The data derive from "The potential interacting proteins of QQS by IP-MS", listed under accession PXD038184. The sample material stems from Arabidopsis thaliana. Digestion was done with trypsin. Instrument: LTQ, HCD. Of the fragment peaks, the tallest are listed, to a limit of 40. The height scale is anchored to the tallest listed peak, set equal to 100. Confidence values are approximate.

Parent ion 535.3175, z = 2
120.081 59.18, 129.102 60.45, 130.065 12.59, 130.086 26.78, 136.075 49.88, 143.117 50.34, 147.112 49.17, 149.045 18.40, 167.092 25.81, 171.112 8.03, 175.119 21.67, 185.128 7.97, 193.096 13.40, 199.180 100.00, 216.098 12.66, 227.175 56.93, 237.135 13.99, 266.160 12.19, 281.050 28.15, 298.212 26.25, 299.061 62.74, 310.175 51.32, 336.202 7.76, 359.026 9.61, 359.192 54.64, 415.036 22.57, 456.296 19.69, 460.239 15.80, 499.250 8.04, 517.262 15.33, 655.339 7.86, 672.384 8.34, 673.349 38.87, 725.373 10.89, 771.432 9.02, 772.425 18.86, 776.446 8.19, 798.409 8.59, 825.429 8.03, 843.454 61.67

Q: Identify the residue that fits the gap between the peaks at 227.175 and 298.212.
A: The distance between the peaks is 71.037, which fits the residue mass of alanine (A), 71.037.

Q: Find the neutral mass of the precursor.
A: From (m/z − 1.00728) × 2 we get 1068.620 Da.

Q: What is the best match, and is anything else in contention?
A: LIAVGVGTPDK
Conf.: almost certain, 99%

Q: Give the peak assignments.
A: 199.18 is a2; 843.45 is y9; 129.10 is y1-H2O; 227.18 is b2; 359.19 is y3; 143.12 is internal-AV-CO; 147.11 is y1; 673.35 is y7; 130.09 is y1-NH3; 298.21 is b3; 772.43 is y8; 460.24 is y4; 517.26 is y5; 499.25 is y5-H2O; 171.11 is internal-AV; 185.13 is internal-IA; 655.34 is y7-H2O

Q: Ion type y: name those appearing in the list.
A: y1, y3, y4, y5, y7, y8 and y9.

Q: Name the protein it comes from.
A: LRR-like protein (F6H11.60, O49534), residues 144 to 154; number of other genes with the same peptide: 6.